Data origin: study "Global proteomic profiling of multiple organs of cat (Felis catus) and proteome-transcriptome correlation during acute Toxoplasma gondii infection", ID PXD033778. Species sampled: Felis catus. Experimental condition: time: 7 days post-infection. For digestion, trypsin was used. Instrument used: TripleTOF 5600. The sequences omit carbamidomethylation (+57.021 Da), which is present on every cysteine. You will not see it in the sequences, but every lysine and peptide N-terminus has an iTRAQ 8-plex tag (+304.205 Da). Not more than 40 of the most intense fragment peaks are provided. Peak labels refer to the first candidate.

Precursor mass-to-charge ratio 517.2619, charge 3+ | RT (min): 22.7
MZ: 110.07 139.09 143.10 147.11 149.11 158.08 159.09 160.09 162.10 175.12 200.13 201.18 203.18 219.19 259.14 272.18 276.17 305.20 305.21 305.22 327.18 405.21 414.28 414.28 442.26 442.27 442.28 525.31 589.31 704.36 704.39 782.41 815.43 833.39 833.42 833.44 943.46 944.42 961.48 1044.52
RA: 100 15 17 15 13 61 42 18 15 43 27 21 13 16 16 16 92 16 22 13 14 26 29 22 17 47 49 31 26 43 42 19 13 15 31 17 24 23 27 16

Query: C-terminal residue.
Residue: arginine (R).

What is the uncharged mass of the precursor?
1548.764 Da, i.e. (m/z − 1.00728) × 3.

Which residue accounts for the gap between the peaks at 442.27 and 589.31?
Measured gap 147.04 versus residue mass 147.04: a match to methionine (M) with oxidation.

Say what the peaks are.
110.07 = immonium H | 159.09 = immonium W | 175.12 = y1 | 259.14 = y2-NH3 | 276.17 = y2 | 405.21 = y3 | 414.28 = a1 | 442.27 = b1 | 525.31 = b2-CH4SO | 589.31 = b2 | 704.36 = y5 | 782.41 = b4-CH4SO | 833.42 = y6 | 943.46 = y7-H2O | 961.48 = y7 | 1044.52 = y8-CH4SO

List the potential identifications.
HM[Oxidation]QEWLETR (almost certain, 99%)

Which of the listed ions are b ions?
b1 and b2.